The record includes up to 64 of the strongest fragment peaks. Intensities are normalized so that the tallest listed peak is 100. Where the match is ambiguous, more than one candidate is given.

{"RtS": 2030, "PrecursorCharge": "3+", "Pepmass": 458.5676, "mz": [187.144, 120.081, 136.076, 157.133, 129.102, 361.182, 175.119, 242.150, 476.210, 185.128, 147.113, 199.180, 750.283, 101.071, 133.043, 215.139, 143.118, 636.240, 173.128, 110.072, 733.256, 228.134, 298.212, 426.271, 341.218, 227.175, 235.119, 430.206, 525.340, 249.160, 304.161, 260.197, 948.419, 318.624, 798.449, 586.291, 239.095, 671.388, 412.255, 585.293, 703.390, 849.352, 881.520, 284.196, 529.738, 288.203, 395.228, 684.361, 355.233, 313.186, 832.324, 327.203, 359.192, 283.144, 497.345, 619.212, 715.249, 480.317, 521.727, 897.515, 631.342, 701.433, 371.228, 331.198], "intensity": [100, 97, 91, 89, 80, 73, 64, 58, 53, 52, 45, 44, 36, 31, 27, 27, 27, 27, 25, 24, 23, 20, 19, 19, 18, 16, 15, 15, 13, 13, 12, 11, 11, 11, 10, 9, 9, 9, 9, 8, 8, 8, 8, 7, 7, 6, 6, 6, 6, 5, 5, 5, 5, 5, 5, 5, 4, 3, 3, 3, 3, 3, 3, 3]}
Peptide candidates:
  ALIQVVNC(cam)N(deam)GER	very high
Formula: C56H96N18O20S
Error: +3.0 ppm
Backbone bonds with an ion: 10 of 11
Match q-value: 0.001
Observed mass: 1372.681 Da
Peak identities:
mz,ion
101.071,immonium Q
133.043,immonium C(cam)
157.133,a2
175.119,y1
185.128,b2
298.212,b3
304.161,y2
313.186,internal VVN
318.624,y5^2
327.203,internal QVV
341.218,internal IQV
355.233,internal LIQ
361.182,y3
426.271,b4
476.210,y4
497.345,a5
525.340,b5
529.738,y9-H2O^2
619.212,y5-NH3
636.240,y5
733.256,y6-NH3
750.283,y6
832.324,y7-NH3
849.352,y7
948.419,y8

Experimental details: Enzyme: trypsin. Recorded on Q Exactive HF.